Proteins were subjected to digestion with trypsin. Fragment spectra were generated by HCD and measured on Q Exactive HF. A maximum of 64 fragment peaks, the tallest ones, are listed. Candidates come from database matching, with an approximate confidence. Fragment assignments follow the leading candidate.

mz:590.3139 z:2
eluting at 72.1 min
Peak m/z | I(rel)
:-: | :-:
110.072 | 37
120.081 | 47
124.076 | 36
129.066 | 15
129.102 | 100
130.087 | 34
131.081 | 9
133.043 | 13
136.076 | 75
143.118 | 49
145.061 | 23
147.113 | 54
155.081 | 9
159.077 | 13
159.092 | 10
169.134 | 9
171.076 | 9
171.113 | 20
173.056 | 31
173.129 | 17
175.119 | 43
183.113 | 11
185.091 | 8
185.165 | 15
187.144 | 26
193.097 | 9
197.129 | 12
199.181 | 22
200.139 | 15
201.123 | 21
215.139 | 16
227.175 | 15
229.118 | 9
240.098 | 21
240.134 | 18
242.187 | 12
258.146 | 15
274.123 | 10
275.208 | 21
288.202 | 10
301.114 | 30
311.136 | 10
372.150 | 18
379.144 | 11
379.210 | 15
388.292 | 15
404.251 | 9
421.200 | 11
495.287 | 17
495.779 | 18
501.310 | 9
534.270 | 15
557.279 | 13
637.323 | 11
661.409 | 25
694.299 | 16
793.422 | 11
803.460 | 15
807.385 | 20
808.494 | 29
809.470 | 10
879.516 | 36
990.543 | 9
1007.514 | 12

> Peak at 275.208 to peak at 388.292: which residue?
Difference 113.084, in line with leucine or isoleucine (L/I) (residue mass 113.084).

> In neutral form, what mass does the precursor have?
Take the m/z, subtract 1.00728, multiply what remains by 2, and you get 1178.613 Da.

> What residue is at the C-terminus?
That is lysine (K).

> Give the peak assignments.
Imm-F 120.08, y1-H2O 129.10, y1-NH3 130.09, Imm-C(cam) 133.04, a1 145.06, y1 147.11, b1 173.06, y2 275.21, b2 301.11, b3 372.15, AFC[+57.0215] internal 379.14, y3 388.29, y8-NH3 2+ 495.78, y5 661.41, y7 879.52, y8-NH3 990.54

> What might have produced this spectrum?
[+43.0058]-EQAFC[+57.0215]ILKK, 0.90